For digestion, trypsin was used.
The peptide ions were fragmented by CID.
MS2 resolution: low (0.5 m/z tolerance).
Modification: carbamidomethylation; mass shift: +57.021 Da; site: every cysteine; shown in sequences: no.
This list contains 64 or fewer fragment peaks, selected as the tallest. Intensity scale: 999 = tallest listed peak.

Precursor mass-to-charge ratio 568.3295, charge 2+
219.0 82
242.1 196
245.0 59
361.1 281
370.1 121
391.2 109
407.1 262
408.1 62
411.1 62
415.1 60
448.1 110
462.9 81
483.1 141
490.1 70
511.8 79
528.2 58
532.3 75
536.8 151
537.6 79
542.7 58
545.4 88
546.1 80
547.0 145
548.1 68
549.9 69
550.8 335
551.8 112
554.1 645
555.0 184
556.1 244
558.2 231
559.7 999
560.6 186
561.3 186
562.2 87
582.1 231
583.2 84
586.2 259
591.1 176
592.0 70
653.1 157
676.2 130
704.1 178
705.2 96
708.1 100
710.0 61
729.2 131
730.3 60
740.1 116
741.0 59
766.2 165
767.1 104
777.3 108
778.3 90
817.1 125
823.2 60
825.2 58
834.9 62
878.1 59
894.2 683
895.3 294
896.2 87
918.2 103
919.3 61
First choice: LQQIVYPFK [likely]; else LQQLVFPYK [unlikely]
Assignments (best match): 391.2 y3, 554.1 y4, 653.1 y5, 766.2 y6, 894.2 y7, 511.8 y8++, 242.1 b2, 370.1 b3, 483.1 b4, 582.1 b5, 825.2 b7-NH3, 555.0 y4 M+1, 583.2 b5 M+1, 767.1 y6 M+1, 895.3 y7 M+1